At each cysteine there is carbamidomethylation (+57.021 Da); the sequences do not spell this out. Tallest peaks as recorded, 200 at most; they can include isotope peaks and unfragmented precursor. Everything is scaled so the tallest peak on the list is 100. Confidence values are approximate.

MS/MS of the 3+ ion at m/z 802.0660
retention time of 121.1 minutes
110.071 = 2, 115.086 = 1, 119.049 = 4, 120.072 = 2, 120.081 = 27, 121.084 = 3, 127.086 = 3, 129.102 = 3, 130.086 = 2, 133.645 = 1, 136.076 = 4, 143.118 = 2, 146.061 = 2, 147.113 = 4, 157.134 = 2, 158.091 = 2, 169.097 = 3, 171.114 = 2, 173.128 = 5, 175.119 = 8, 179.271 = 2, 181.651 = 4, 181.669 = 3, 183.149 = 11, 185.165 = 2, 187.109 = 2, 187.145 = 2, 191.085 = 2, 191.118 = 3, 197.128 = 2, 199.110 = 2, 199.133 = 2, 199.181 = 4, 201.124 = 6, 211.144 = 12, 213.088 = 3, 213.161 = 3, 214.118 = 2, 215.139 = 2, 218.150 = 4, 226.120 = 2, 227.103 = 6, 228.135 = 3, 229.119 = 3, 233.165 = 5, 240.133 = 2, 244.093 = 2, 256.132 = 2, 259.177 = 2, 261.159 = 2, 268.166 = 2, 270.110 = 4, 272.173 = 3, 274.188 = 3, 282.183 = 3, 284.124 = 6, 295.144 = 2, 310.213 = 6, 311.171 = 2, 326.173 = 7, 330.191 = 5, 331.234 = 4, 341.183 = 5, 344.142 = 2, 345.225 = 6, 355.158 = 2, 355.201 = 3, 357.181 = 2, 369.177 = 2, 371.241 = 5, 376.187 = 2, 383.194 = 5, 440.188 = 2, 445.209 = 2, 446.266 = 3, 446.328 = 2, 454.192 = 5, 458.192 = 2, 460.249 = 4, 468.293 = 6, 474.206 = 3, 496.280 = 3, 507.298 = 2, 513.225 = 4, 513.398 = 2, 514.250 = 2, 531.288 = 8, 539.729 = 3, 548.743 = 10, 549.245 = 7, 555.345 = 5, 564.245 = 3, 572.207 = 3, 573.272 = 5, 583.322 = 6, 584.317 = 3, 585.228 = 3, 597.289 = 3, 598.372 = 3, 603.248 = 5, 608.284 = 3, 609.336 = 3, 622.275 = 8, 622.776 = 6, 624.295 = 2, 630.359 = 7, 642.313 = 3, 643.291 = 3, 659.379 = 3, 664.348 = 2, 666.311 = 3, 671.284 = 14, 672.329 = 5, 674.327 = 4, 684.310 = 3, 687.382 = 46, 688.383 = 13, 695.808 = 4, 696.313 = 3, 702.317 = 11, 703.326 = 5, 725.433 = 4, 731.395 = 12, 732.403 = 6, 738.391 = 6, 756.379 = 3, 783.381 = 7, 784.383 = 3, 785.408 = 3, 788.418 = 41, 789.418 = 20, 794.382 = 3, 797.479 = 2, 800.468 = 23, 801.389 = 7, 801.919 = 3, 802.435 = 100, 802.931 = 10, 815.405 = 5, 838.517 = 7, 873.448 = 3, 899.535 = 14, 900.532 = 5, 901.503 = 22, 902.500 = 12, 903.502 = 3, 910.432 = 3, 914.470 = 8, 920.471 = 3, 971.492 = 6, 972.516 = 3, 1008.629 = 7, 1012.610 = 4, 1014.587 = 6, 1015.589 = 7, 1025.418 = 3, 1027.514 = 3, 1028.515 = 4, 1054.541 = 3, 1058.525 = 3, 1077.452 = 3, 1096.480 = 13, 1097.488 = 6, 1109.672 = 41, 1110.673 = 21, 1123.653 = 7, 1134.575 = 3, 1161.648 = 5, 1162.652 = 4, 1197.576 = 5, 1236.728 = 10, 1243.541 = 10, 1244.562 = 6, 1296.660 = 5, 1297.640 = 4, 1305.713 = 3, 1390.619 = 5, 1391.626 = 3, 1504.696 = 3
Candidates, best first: {"GDFDHVPEQAFFLIGGLDDLAK": 0.99}
Calculated monoisotopic mass: 2403.1747 Da
Mass error: +0.6 ppm
Cleavages seen: 13 of 21
From protein: ATP synthase subunit beta (atpD, P9WPU5)
Organism: Mycobacterium tuberculosis
Measured neutral mass: 2403.176 Da
Fragment ions: 110.071 immonium H, 120.081 immonium F, 121.084 immonium F isotope, 129.102 y1-H2O, 130.086 y1-NH3, 147.113 y1, 201.124 y2-NH3, 218.150 y2, 228.135 int. IGG, 326.173 int. VPE, 331.234 y3, 440.188 b8-H2O^2, 446.266 y4, 513.225 b9^2, 539.729 b10-H2O^2, 548.743 b10^2, 549.245 b10^2 isotope, 572.207 b5, 573.272 int. PEQAF, 622.275 b11^2, 622.776 b11^2 isotope, 671.284 b6, 695.808 b12^2, 696.313 b12^2 isotope, 731.395 y7, 732.403 y7 isotope, 788.418 y8, 789.418 y8 isotope, 901.503 y9, 902.500 y9 isotope, 903.502 y9 2nd isotope, 1014.587 y10, 1015.589 y10 isotope, 1025.418 b9, 1096.480 b10, 1097.488 b10 isotope, 1161.648 y11, 1162.652 y11 isotope, 1243.541 b11, 1390.619 b12, 1391.626 b12 isotope
Further peaks fit a co-eluting peptide: EVGADMVVIGPEVPLVLGVADAVR, charge 3, m/z 802.44; its peaks: 175.119 y1, 229.119 b2, 274.188 y2, 345.225 y3, 357.181 b4, 531.288 y5, 603.248 b6, 630.359 y6, 687.382 y7, 702.317 b7, 800.468 y8, 801.389 b8, 899.535 y9, 914.470 b9, 971.492 b10, 1109.672 y11, 1296.660 b13

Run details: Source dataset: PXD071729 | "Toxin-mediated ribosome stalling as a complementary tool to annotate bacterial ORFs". The material is from Mycobacterium tuberculosis H37Rv. The enzyme used for digestion was trypsin. MS/MS acquired on Orbitrap Eclipse.